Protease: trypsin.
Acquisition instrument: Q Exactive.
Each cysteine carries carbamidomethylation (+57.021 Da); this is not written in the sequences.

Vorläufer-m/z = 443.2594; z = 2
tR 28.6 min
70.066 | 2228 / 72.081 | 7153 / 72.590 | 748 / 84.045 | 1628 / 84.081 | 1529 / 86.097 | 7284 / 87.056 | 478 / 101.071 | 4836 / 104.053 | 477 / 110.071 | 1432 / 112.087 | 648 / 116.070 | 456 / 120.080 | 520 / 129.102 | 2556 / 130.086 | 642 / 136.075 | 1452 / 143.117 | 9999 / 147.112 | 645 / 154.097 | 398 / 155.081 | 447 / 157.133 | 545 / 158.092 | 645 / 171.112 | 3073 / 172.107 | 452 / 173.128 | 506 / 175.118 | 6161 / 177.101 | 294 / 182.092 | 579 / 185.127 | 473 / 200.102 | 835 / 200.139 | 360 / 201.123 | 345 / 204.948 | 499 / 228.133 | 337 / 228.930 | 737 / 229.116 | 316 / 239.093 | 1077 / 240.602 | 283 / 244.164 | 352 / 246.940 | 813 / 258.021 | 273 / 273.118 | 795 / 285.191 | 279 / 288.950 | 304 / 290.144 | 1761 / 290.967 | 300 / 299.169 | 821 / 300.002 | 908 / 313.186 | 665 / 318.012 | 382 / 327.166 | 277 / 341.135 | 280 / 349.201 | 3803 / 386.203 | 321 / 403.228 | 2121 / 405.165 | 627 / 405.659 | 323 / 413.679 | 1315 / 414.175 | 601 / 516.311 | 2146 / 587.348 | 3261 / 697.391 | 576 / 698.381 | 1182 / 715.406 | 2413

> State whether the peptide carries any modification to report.
No, nothing to report.

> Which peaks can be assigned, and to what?
y1 175.118, y2 290.144, y3 403.228, y4 516.311, y5 587.348, y6 715.406, b2 171.112, b3 299.169, y1-17 158.092, y2-17 273.118, y3-17 386.203, y6-18 697.391, y6-17 698.381, y6-18^2 349.201, a2 143.117, AL-28 internal 157.133, QA-28 internal 172.107, AL internal 185.127, QA internal 200.102, VQ-28 internal 200.139, ID-28 internal 201.123, VQ internal 228.133, ID internal 229.116, QAL internal 313.186, immonium V 72.081, immonium Q-17 84.045, immonium L/I 86.097, immonium Q 101.071, immonium R-17 112.087

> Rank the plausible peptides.
* AVQALIDR (prob. 99%)

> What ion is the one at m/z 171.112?
You are looking at b2 at m/z 171.112, which corresponds to the first 2 residues (AV), charge 1+.

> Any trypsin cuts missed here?
Zero missed sites.

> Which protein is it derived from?
D-arabinose 5-phosphate isomerase (kdsD, A0A0K2GFH1), residues 39 to 46.

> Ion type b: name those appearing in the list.
b2 and b3.